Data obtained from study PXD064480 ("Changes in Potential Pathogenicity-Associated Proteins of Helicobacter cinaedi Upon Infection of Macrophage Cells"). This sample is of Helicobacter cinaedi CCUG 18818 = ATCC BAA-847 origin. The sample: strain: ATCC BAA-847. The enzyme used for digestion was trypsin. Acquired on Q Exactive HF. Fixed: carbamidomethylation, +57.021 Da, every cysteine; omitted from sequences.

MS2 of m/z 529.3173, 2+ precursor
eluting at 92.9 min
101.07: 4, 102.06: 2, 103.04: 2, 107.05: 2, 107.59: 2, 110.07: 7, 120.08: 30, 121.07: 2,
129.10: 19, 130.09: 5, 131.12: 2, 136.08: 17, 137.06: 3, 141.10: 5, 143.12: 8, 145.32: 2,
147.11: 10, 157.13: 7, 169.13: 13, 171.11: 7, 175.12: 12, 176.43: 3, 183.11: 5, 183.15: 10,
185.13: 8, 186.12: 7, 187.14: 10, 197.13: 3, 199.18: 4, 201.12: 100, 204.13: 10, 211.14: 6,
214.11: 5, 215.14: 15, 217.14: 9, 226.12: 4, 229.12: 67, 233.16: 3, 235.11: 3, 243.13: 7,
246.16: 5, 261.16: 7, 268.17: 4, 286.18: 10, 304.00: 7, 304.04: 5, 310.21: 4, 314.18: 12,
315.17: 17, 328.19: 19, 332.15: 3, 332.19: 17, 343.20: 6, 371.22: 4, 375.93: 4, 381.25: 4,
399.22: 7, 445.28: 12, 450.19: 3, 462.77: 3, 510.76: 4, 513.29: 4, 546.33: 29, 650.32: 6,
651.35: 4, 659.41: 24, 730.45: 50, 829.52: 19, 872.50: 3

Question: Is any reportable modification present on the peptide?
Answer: None to report.

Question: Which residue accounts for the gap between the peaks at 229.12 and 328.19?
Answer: For a gap of 99.07, the match is valine (V), with residue mass 99.07.

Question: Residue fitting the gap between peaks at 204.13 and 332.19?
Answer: The separation is 128.06, consistent with glutamine (Q) at residue mass 128.06.

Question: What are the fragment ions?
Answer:
  201.12 a2
  229.12 b2
  730.45 y7
  546.33 y5
  659.41 y6
  328.19 b3
  829.52 y8
  129.10 y1-H2O
  315.17 y3-NH3
  332.19 y3
  215.14 internal IT
  314.18 y3-H2O
  445.28 y4
  286.18 internal AIT
  204.13 y2
  147.11 y1
  187.14 internal IT-CO
  143.12 internal VA-CO
  185.13 internal AI
  171.11 internal VA
  186.12 y2-H2O
  157.13 internal AI-CO
  399.22 b4
  343.20 internal TLQ
  130.09 y1-NH3
  101.07 imm(Q)
  268.17 internal AIT-H2O
  197.13 internal IT-H2O

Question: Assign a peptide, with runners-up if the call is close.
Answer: DLVAITLQGK
Confidence in the match: secure

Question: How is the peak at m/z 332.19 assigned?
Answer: The identity of the m/z 332.19 peak is y3: the last 3 residues (QGK), charge 1+.

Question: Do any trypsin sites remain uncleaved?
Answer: None present.

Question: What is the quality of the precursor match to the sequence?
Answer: Theoretical m/z = 529.3162, thus error = +2.0 ppm.